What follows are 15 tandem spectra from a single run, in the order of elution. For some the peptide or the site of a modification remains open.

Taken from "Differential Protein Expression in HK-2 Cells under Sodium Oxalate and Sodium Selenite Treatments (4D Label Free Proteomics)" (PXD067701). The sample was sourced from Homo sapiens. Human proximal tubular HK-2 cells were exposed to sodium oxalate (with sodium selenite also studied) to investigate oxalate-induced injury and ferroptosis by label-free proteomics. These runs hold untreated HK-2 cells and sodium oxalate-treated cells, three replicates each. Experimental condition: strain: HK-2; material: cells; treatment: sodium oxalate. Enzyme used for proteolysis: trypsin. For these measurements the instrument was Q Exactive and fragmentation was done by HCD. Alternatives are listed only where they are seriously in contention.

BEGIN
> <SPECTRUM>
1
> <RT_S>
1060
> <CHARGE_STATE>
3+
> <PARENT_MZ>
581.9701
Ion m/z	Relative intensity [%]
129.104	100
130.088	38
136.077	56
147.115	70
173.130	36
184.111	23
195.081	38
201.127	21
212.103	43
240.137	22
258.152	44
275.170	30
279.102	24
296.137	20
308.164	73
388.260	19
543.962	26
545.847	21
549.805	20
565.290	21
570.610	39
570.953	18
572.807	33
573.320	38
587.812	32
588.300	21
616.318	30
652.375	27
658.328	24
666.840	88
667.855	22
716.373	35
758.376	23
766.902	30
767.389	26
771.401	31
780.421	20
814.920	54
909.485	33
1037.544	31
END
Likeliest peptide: NPTVTGHQEQTYLQK
Confidence in the match: very high
Other candidates: none found
Modifications: none; Intensity explained: 65%; Bonds covered: 12 of 14; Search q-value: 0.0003; Protein: La-related protein 4 (LARP4, Q71RC2); Protein's organism: Homo sapiens; Order not shown by the fragments: N1-P2, T11-Y12
Marked peaks:
| m/z | ion |
|---|---|
| 147.115 | y1 |
| 275.170 | y2 |
| 388.260 | y3 |
| 652.375 | y5 |
| 780.421 | y6 |
| 909.485 | y7 |
| 1037.544 | y8 |
| 587.812 | y9^2 |
| 616.318 | y10^2 |
| 666.840 | y11^2 |
| 716.373 | y12^2 |
| 766.902 | y13^2 |
| 212.103 | b2 |
| 129.104 | y1-18 |
| 130.088 | y1-17 |
| 258.152 | y2-17 |
| 658.328 | y11-17^2 |
| 758.376 | y13-17^2 |
| 195.081 | b2-17 |
| 184.111 | a2 |
| 173.130 | TV-28 internal |
| 201.127 | TV internal |
| 296.137 | TGH internal |
| 136.077 | immonium Y |

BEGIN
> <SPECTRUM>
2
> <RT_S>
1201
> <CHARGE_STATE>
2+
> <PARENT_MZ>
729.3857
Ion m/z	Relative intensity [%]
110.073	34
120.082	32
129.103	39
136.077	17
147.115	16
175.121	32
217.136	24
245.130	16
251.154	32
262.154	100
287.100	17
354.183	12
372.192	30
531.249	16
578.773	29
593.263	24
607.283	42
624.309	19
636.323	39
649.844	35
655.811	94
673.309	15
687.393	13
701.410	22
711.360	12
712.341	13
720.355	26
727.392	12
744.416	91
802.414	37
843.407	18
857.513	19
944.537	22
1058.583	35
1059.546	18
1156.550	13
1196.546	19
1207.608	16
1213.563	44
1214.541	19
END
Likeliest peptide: GGDGINSIGGGQK(carb)VR
Confidence in the match: low
Other candidates: none found
Marked peaks:
| m/z | ion |
|---|---|
| 175.121 | y1 |
| 687.393 | y6 |
| 744.416 | y7 |
| 857.513 | y8 |
| 944.537 | y9 |
| 1058.583 | y10 |
| 287.100 | b4 |
| 727.392 | y7-17 |

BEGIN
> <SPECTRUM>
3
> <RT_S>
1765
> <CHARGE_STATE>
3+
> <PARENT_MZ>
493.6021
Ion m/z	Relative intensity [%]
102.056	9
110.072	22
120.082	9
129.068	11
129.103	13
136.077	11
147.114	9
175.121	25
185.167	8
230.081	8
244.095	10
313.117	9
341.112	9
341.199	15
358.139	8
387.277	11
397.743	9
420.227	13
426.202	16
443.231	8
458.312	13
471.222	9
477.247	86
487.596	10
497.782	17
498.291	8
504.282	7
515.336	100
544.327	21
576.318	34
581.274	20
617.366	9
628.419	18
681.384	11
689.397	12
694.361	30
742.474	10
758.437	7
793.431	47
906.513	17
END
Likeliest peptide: QNELAELHANLAR
Confidence in the match: high
Other candidates: none found
Modifications: none; Intensity explained: 19%; Bonds covered: 5 of 12; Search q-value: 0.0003; Protein: Nuclear mitotic apparatus protein 1 (NUMA1, Q14980); Protein's organism: Homo sapiens; Order not shown by the fragments: Q1-L4, A5-E6, A9-A12
Marked peaks:
| m/z | ion |
|---|---|
| 175.121 | y1 |
| 544.327 | y5 |
| 681.384 | y6 |
| 341.199 | y6^2 |
| 397.743 | y7^2 |
| 497.782 | y9^2 |
| 487.596 | parent-18^3 |
| 102.056 | immonium E |
| 110.072 | immonium H |

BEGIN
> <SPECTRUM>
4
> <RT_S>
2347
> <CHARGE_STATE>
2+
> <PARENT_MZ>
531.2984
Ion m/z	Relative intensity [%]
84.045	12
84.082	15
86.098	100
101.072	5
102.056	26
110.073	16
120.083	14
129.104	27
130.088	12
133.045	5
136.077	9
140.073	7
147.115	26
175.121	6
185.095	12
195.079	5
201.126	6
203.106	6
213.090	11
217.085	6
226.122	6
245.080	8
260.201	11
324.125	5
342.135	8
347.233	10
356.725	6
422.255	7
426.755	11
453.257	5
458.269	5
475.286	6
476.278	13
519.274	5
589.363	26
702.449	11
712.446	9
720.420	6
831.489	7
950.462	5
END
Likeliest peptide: ETEILESLK
Confidence in the match: very high
Other candidates: none found
Modifications: none; Intensity explained: 68%; Bonds covered: 7 of 8; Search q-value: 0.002; Protein: Nestin (NES, P48681); Protein's organism: Homo sapiens; Order not shown by the fragments: E1-T2
Marked peaks:
| m/z | ion |
|---|---|
| 147.115 | y1 |
| 260.201 | y2 |
| 347.233 | y3 |
| 476.278 | y4 |
| 589.363 | y5 |
| 702.449 | y6 |
| 831.489 | y7 |
| 129.104 | y1-18 |
| 130.088 | y1-17 |
| 458.269 | y4-18 |
| 213.090 | b2-18 |
| 342.135 | b3-18 |
| 102.056 | a1 |
| 203.106 | a2 |
| 201.126 | SL internal |
| 217.085 | ES internal |
| 84.045 | immonium E-18 |
| 84.082 | immonium K-17 |
| 86.098 | immonium L/I |

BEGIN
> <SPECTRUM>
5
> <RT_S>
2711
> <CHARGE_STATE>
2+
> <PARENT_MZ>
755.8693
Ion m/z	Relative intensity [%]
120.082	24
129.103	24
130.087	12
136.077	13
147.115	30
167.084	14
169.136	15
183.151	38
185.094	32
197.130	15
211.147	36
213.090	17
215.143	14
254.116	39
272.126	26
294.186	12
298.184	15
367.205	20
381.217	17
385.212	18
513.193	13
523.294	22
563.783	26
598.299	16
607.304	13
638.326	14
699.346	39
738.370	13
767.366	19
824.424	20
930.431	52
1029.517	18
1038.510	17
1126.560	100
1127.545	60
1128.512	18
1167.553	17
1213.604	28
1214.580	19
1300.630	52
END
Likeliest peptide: ETLEEDQQFMLK
Confidence in the match: moderate
Other candidates: none found
Marked peaks:
| m/z | ion |
|---|---|
| 147.115 | y1 |
| 1038.510 | y8 |
| 1167.553 | y9 |
| 129.103 | y1-18 |
| 130.087 | y1-17 |
| 213.090 | b2-18 |
| 120.082 | immonium F |

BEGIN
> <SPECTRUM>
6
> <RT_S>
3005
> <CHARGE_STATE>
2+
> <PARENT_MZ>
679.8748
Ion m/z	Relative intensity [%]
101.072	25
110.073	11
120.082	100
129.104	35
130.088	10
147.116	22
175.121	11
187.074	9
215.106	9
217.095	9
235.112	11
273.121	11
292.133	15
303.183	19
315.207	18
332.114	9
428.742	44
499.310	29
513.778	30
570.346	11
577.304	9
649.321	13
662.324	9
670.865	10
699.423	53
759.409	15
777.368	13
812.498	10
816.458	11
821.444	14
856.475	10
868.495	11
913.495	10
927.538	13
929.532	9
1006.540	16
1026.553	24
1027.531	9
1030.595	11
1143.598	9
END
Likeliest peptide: SGQFAFHVGLPAK
Confidence in the match: low
Other candidates: none found
Marked peaks:
| m/z | ion |
|---|---|
| 315.207 | y3 |
| 868.495 | y8 |
| 273.121 | b3 |
| 129.104 | y1-18 |
| 130.088 | y1-17 |
| 670.865 | parent-18^2 |
| 101.072 | immonium Q |
| 110.073 | immonium H |
| 120.082 | immonium F |

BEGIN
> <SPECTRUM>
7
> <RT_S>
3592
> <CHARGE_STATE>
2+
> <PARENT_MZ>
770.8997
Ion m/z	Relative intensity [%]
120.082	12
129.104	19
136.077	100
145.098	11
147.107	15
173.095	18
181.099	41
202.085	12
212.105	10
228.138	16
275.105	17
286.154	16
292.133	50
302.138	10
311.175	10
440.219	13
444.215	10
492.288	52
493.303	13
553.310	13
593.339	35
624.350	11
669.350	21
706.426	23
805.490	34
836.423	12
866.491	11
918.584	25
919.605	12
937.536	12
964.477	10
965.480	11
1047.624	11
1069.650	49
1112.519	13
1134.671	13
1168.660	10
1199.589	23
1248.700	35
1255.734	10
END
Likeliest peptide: TAEAEELKPFFMK
Confidence in the match: very low
Other candidates: none found
Marked peaks:
| m/z | ion |
|---|---|
| 669.350 | y5 |
| 173.095 | b2 |
| 302.138 | b3 |
| 129.104 | y1-18 |
| 145.098 | a2 |
| 120.082 | immonium F |

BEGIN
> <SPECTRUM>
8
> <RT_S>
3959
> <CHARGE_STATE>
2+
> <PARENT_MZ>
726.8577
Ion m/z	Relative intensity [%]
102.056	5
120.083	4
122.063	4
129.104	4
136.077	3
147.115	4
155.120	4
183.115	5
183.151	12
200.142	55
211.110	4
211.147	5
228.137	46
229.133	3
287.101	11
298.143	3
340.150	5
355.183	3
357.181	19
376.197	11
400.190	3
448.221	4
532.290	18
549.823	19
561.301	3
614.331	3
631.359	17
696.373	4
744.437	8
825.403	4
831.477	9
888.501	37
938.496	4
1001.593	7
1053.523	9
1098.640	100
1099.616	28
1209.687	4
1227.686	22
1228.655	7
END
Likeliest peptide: DGNIDLESDSFLK
Confidence in the match: high
Other candidates: none found
Modifications: none; Intensity explained: 10%; Bonds covered: 6 of 12; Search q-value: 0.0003; Protein: Protein SON (SON, P18583); Protein's organism: Homo sapiens; Order not shown by the fragments: D1-N3, S8-L12
Marked peaks:
| m/z | ion |
|---|---|
| 147.115 | y1 |
| 696.373 | y6 |
| 825.403 | y7 |
| 938.496 | y8 |
| 1053.523 | y9 |
| 287.101 | b3 |
| 400.190 | b4 |
| 129.104 | y1-18 |
| 102.056 | immonium E |
| 120.083 | immonium F |

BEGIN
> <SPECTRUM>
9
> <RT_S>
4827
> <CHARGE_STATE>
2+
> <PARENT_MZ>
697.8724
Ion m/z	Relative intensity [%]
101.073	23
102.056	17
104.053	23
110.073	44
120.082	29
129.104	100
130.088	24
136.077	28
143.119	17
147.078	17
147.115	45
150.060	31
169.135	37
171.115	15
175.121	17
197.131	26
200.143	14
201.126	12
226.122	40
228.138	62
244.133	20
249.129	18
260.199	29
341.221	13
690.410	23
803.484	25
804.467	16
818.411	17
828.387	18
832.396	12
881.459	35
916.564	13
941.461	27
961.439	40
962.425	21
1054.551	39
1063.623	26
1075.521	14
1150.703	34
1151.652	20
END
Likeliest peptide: GSPVLLNC(cam)LMYK
Confidence in the match: moderate
Other candidates: none found
Marked peaks:
| m/z | ion |
|---|---|
| 147.115 | y1 |
| 828.387 | y6 |
| 941.461 | y7 |
| 1054.551 | y8 |
| 129.104 | y1-18 |
| 130.088 | y1-17 |
| 104.053 | immonium M |
| 136.077 | immonium Y |

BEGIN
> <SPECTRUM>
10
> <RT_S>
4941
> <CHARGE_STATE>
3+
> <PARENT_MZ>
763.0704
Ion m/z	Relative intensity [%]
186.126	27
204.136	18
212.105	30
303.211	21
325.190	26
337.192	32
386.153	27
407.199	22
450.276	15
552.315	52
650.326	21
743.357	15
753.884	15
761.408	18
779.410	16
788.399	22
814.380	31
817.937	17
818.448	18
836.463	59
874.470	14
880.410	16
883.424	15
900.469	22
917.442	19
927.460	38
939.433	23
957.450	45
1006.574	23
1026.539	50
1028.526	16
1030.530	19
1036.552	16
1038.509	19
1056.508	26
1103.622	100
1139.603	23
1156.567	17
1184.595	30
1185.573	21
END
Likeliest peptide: GPPPDSVYSGVQPGIGTEVFVGK
Confidence in the match: high
Other candidates: none found
Modifications: none; Intensity explained: 52%; Bonds covered: 9 of 22; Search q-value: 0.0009; Protein: Heterogeneous nuclear ribonucleoprotein R (HNRNPR, O43390); Protein's organism: Homo sapiens; Order not shown by the fragments: G1-V7, Y8-G10, G14-I15, G16-V19, G22-K23
Marked peaks:
| m/z | ion |
|---|---|
| 204.136 | y2 |
| 303.211 | y3 |
| 450.276 | y4 |
| 836.463 | y8 |
| 1006.574 | y10 |
| 1103.622 | y11 |
| 552.315 | y11^2 |
| 650.326 | b7 |
| 957.450 | b10 |
| 1056.508 | b11 |
| 1184.595 | b12 |
| 186.126 | y2-18 |
| 818.448 | y8-18 |
| 939.433 | b10-18 |
| 1038.509 | b11-18 |
| 325.190 | VQP internal |
| 407.199 | PPPD internal |

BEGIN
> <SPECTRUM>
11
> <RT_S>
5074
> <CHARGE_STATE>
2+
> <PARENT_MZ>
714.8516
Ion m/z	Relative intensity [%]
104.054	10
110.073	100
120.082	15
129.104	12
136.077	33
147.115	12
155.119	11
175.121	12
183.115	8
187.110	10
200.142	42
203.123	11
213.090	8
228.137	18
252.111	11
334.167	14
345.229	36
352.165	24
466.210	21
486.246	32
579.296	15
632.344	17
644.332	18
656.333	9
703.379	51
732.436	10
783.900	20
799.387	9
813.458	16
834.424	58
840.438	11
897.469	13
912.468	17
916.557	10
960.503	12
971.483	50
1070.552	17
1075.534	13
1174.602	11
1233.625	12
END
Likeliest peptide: VMMDEALSYLEK
Confidence in the match: very low
Other candidates: TGQAPGYSYTAANK - very low
More than one sequence is compatible with the scan.
Marked peaks for the leading candidate:
| m/z | ion |
|---|---|
| 147.115 | y1 |
| 129.104 | y1-18 |
| 203.123 | a2 |
| 334.167 | a3 |
| 104.054 | immonium M |
| 136.077 | immonium Y |

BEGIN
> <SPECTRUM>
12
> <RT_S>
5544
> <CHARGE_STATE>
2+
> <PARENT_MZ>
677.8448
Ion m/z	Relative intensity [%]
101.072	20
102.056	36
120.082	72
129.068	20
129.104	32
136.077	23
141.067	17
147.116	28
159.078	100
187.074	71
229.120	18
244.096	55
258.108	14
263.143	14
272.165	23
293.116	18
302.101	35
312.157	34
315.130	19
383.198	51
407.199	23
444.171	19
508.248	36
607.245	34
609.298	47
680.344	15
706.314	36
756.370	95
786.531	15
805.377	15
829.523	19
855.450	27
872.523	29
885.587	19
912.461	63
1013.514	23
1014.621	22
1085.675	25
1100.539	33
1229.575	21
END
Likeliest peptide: no reliable match

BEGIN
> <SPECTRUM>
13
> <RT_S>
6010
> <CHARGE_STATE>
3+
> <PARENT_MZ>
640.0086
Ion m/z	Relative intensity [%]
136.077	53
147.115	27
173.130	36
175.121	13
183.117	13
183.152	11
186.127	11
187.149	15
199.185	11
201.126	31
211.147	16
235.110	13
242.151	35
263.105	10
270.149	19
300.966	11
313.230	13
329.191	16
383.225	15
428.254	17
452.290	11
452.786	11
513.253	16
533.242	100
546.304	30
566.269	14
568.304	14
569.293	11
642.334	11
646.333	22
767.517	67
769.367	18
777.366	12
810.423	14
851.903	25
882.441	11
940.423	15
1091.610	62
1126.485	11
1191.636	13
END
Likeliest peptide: IGAVPLIQGEYMIPC(cam)EK
Confidence in the match: high
Other candidates: none found
Modifications: carbamidomethylation on C15; Intensity explained: 33%; Bonds covered: 7 of 16; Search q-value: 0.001; Protein: Cathepsin D (CTSD, P07339); Protein's organism: Homo sapiens; Order not shown by the fragments: I1-A3, V4-Q8, G9-E10, P14-E16
Marked peaks:
| m/z | ion |
|---|---|
| 147.115 | y1 |
| 533.242 | y4 |
| 646.333 | y5 |
| 777.366 | y6 |
| 940.423 | y7 |
| 1126.485 | y9 |
| 242.151 | b3 |
| 452.290 | PLIQ internal |
| 136.077 | immonium Y |

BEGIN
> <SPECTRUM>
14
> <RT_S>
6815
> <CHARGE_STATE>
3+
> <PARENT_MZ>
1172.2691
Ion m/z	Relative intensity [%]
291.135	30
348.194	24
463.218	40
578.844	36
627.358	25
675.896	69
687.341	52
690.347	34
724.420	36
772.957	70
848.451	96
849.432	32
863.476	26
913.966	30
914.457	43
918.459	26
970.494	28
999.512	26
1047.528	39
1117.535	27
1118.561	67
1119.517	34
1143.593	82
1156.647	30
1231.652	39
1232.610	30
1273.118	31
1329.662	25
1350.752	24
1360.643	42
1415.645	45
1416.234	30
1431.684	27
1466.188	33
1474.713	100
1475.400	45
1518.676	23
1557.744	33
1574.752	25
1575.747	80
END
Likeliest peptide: TIGTKPVAHIDQFTADMLGSAELAEEVNLN(deam)GSGK
Confidence in the match: high
Other candidates: none found
Modifications: deamidation on N30; Intensity explained: 32%; Bonds covered: 10 of 33; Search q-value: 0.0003; Protein: T-complex protein 1 subunit delta (CCT4, P50991); Protein's organism: Homo sapiens; Order not shown by the fragments: T1-D16, G19-S20, E22-L23, A24-E25, E26-V27, N28-L29, G31-K34
Marked peaks:
| m/z | ion |
|---|---|
| 348.194 | y4 |
| 463.218 | y5 |
| 690.347 | y7 |
| 918.459 | y9 |
| 1118.561 | y11 |
| 1360.643 | y13 |
| 1431.684 | y14 |
| 1575.747 | y16 |
| 848.451 | b16^2 |
| 913.966 | b17^2 |
| 970.494 | b18^2 |
| 1557.744 | y16-18 |

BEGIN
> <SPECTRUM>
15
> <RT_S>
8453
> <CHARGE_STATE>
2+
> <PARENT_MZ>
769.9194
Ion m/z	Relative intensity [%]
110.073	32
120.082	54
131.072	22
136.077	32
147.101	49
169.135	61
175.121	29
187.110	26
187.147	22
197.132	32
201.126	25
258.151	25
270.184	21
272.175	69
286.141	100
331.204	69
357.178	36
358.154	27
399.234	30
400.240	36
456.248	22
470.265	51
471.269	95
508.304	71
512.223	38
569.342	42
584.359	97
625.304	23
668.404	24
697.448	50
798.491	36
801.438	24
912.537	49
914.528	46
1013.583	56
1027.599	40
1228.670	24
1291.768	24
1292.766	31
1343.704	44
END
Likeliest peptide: C(pyrocam)ATPVIIDEILPSK
Confidence in the match: very low
Other candidates: none found
Marked peaks:
| m/z | ion |
|---|---|
| 331.204 | y3 |
| 801.438 | y7 |
| 914.528 | y8 |
| 1027.599 | y9 |
| 512.223 | b5 |
| 625.304 | b6 |
| 668.404 | y6-18 |